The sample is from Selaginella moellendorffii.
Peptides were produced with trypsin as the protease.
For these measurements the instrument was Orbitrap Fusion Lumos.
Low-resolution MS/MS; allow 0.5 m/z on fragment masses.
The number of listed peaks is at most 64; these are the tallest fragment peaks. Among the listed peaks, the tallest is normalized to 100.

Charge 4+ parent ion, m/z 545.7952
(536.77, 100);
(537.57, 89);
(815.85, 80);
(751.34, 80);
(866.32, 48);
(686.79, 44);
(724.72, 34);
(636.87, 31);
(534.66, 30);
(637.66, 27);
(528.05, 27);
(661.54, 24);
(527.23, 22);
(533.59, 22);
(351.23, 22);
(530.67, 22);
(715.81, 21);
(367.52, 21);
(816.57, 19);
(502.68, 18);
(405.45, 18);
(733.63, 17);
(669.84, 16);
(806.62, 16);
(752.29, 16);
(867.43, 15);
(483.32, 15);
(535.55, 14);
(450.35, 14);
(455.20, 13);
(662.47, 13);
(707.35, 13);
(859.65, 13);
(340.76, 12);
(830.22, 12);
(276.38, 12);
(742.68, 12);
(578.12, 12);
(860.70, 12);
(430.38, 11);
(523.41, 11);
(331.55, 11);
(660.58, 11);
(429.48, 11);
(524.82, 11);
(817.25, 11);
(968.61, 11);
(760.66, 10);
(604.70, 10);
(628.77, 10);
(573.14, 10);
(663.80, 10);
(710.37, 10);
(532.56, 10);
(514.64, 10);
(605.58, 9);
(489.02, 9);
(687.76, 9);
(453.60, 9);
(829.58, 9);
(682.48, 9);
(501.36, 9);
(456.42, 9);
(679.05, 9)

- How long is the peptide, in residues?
  19 residues.

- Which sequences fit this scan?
  #1 RGHVTEEVQRPGTPLYNVK [0.99]

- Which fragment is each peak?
  276.38 b_5²⁺ | 351.23 b_3 | 405.45 b_7²⁺ | 450.35 b_4 | 523.41 y_4 | 573.14 y_10²⁺ | 686.79 y_12²⁺ | 724.72 b_13²⁺ | 733.63 y_6 | 751.34 y_13²⁺ | 815.85 y_14²⁺ | 829.58 b_15²⁺ | 866.32 y_15²⁺

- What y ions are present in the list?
  y4, y6, y10, y12, y13, y14 and y15.

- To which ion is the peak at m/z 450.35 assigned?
  The peak at m/z 450.35 is assigned to b_4, which represents the first 4 residues (RGHV), charge 1+.

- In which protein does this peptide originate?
  Tr-type G domain-containing protein (SELMODRAFT_411087, D8RGJ4), residues 751 to 769; the same sequence is also encoded elsewhere (other genes: 1).

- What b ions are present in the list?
  b3, b4, b5, b7, b13 and b15.